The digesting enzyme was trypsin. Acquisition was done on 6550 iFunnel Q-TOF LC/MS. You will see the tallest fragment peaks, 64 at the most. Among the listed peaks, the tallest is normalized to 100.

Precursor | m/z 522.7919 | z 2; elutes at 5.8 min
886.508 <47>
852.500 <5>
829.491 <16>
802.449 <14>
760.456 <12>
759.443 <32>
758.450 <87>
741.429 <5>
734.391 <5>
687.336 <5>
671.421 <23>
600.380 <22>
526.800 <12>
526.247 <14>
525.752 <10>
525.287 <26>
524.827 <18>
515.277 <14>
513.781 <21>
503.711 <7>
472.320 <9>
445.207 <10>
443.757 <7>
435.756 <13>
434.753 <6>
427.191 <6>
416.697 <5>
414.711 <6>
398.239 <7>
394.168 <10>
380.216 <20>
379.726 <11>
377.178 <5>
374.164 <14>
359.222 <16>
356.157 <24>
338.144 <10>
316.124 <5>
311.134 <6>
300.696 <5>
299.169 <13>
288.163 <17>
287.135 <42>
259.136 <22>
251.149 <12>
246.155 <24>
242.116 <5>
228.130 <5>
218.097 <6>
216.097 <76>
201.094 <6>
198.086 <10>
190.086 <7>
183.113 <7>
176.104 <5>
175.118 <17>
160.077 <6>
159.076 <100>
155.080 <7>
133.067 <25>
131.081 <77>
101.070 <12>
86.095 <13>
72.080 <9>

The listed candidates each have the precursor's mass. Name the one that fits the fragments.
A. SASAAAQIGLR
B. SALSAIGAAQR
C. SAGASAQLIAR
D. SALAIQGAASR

C; SAGASAQLIAR.

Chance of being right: 99%
Peak annotations: y1 +R at 175.12, y2 +A at 246.16, y4 +LI at 472.32, y5 +Q at 600.38, y5++ at 300.70, y6 +A at 671.42, y7 +S at 758.45, y7++ at 379.73, y8 +A at 829.49, y9 +G at 886.51, y9++ at 443.76, b2 +SA at 159.08, b3 +G at 216.10, b4 +A at 287.14, b5 +S at 374.16, b6 +A at 445.21, y7-NH3 at 741.43, y9-H2O++ at 434.75, b3-H2O at 198.09, b5-H2O at 356.16, b6-H2O at 427.19, a2 at 131.08, precursor-H2O++ at 513.78, Imm-L/I at 86.10, Imm-Q at 101.07, b2 iso1 at 160.08